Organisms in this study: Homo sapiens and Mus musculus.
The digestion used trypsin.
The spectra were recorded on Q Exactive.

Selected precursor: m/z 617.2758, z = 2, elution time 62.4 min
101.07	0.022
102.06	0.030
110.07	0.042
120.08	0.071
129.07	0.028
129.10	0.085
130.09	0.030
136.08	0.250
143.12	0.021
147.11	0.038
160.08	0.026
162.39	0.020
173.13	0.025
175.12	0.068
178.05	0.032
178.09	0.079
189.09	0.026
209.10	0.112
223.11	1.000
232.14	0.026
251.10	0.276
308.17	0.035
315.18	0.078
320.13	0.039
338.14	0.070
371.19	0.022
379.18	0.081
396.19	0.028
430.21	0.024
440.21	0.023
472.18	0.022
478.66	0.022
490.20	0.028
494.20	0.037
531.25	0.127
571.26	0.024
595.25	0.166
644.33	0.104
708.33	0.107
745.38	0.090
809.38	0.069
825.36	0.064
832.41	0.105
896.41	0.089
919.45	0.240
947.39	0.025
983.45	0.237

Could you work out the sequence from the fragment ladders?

Converting the precursor at m/z 617.2758 (2+) to neutral mass gives 1232.537 Da.

y ions read from the C-terminal end; the starting point is water plus a proton (19.018):
y1 175.12: +156.10 = R
y2 232.14: +57.02 = G
y3 379.18: +147.04 = M(+15.99)
y4 494.20: +115.02 = D
y5 595.25: +101.05 = T
y6 708.33: +113.08 = L/I
y7 809.38: +101.05 = T
y8 896.41: +87.03 = S
y9 983.45: +87.04 = S
Delta (MH+ - last y): 250.09 = a gap (could be S + Y, in either order)

b series, N-terminal residue first, counted from a proton (1.007):
b2 251.10: +250.09 = a gap (could be S + Y, in either order)
b3 338.14: +87.04 = S

These singly charged ions give only part of the sequence: <250.09>SSTLTDM(+15.99)GR. I and L are not distinguished.

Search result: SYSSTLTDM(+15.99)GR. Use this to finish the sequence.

The gap of 250.09 is SY, calculated 250.095.
Calculated mass 1232.534 Da; observed 1232.537 Da.

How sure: 99%
Peaks accounted for:
m/z 175.12: y1
m/z 232.14: y2
m/z 379.18: y3
m/z 494.20: y4
m/z 595.25: y5
m/z 708.33: y6
m/z 809.38: y7
m/z 896.41: y8
m/z 983.45: y9
m/z 251.10: b2
m/z 338.14: b3
m/z 315.18: y3-CH4SO
m/z 430.21: y4-CH4SO
m/z 531.25: y5-CH4SO
m/z 644.33: y6-CH4SO
m/z 396.19: y7-H2O^2
m/z 919.45: y9-CH4SO
m/z 320.13: b3-H2O
m/z 223.11: a2
m/z 189.09: internal-ST
m/z 136.08: Y immonium